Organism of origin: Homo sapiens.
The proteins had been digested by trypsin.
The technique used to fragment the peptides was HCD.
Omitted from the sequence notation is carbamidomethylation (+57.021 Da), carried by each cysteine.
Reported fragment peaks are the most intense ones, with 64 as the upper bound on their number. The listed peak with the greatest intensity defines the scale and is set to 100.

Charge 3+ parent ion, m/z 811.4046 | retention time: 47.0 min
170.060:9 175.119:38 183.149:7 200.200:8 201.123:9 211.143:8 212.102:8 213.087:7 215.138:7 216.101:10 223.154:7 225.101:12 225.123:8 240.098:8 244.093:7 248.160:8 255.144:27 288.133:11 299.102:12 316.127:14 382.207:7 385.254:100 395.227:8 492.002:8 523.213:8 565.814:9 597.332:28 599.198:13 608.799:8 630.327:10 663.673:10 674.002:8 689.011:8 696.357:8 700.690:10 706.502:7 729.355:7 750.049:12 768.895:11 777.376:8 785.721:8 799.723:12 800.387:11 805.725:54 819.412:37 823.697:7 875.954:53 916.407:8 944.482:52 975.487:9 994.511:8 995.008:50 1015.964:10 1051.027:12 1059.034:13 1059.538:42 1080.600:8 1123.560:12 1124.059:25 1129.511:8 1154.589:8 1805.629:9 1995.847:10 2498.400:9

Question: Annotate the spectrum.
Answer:
175.119,y1+
183.149,internal-LP-CO
211.143,internal-LP
213.087,internal-PD
215.138,internal-LT
244.093,internal-EN
255.144,y2-NH3+
288.133,a2+
316.127,b2+
385.254,y3+
597.332,y5+
663.673,y16+++
729.355,b11++
768.895,y12++
805.725,p-NH3+++
819.412,y13++
875.954,y14++
944.482,y15++
975.487,y8+
995.008,y16++
1015.964,b16-NH3++
1059.034,y17++
1123.560,y18++
1124.059,y18++ M+1

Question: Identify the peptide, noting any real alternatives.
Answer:
1. WEQTHLTYRIENYTPDLPR [0.99]